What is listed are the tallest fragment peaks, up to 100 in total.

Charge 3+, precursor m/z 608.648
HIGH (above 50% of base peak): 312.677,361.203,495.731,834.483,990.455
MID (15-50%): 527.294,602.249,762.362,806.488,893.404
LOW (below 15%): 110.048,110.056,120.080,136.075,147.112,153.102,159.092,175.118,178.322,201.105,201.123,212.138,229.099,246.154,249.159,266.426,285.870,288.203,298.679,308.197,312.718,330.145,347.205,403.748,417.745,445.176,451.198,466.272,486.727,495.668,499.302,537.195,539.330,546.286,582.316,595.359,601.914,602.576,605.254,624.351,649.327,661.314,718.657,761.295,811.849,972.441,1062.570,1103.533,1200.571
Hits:
1. AREGLPPLPMTDEEIR 0.99
Cleavages seen: 10 of 15 | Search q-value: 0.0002 | Precursor neutral mass: 1822.922 Da
Annotation:
990.455	y8
834.483	b8
495.731	y8^2
312.677	b6^2
361.203	b7^2
762.362	y6
806.488	a8
527.294	b5
893.404	y7
649.327	y11^2
417.745	b8^2
486.727	y8-H2O^2
661.314	y5
201.105	int. PM-CO
624.351	b6
546.286	y4
288.203	y2
1103.533	y9
499.302	a5
466.272	b9^2
229.099	int. PM
445.176	int. PMTD
972.441	y8-H2O
308.197	int. LPP
175.118	y1
582.316	b11^2
1062.570	b10

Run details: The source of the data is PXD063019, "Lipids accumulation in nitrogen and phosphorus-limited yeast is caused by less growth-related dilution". The study covers Yarrowia lipolytica and Rhodotorula toruloides. The sample: strain: IFO0880; material: cells; method: label-free data-dependent acquisition, Orbitrap Fusion Lumos. The digestion used trypsin. Peptides were fragmented with HCD.